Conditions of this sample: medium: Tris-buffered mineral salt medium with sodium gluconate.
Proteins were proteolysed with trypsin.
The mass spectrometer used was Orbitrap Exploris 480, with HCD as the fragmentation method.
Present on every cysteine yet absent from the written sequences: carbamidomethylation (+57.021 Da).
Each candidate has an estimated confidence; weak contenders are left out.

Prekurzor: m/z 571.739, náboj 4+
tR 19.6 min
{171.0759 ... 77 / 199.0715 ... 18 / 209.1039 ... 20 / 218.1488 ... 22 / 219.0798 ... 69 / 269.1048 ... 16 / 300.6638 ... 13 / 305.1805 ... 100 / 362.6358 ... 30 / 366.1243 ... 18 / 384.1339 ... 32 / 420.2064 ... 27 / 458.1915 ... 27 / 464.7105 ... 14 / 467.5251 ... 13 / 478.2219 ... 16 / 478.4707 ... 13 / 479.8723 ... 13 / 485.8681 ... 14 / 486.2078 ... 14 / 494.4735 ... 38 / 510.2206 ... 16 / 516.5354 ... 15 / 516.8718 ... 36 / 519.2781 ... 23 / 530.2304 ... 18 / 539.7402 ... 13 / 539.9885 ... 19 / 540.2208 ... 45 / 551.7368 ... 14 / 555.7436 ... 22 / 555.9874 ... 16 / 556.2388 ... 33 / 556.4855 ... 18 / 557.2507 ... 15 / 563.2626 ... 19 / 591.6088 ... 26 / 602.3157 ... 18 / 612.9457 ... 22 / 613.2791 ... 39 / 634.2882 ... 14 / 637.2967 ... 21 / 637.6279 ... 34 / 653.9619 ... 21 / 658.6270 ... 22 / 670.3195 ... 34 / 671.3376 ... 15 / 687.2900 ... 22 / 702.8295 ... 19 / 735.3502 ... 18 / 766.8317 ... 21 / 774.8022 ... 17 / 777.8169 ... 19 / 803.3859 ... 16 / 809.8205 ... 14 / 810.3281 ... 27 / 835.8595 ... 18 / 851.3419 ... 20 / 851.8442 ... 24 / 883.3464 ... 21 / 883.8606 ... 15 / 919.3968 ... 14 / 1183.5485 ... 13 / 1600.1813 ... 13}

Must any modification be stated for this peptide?
Yes, it bears oxidation on M12 and oxidation on M14.

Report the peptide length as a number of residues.
It has 19 residues.

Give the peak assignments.
y2 +AK at 218.15; y3 +S at 305.18; y4 +D at 420.21; y5 +V at 519.28; y10^2 at 555.74; y14^3 at 557.25; y17^4 +HAC at 510.22; b3 +DMH at 384.13; b11^3 at 467.53; b12^3 +M[+15.9949] at 516.54; b13^2 +A at 809.82; b13^3 at 540.22; b14^2 +M[+15.9949] at 883.35; y6-CH4SO at 602.32; b3-H2O at 366.12; a2 at 219.08; b13^2 iso1 at 810.33

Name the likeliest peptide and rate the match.
1) DMHACHEHRPEM[+15.9949]AM[+15.9949]VDSAK	99%